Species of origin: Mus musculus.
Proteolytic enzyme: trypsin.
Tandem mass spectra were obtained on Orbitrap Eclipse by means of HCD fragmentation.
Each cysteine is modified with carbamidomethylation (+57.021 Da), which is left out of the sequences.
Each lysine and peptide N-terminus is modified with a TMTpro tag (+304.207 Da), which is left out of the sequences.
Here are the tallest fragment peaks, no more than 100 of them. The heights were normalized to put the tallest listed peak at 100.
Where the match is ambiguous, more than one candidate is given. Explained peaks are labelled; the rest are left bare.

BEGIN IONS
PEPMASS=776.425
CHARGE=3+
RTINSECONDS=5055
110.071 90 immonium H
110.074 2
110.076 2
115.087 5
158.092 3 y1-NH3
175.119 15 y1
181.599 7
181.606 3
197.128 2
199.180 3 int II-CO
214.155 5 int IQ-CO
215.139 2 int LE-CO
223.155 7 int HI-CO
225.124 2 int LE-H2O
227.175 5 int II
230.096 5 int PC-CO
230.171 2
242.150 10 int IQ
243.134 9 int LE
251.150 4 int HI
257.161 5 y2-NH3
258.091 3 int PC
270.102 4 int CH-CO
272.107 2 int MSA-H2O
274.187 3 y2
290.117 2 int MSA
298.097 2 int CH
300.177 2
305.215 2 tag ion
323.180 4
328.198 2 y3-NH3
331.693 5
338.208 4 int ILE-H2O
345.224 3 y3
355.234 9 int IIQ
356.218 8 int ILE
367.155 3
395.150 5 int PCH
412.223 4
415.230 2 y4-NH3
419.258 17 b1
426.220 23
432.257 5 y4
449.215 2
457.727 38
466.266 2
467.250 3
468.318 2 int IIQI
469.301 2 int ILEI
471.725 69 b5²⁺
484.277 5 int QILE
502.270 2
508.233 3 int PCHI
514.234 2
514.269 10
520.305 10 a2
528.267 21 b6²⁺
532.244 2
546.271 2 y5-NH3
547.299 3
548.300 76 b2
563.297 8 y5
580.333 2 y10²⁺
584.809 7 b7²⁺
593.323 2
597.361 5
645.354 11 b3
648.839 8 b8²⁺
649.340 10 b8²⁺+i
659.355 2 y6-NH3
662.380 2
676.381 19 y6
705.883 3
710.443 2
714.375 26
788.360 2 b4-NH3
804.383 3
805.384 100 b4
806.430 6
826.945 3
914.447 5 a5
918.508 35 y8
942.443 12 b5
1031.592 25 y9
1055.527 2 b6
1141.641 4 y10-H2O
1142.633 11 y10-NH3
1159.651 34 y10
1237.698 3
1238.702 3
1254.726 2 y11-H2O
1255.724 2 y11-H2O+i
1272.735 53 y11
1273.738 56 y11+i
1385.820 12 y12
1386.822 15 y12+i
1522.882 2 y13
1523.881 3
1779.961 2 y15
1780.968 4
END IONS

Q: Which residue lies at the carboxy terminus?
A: Arginine, symbol R.

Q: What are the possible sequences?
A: NEPCHIIQILEIMSAVR (almost certain)

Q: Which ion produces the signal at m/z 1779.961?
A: What appears at m/z 1779.961 is y15, namely the last 15 residues (PCHIIQILEIMSAVR), charge 1+.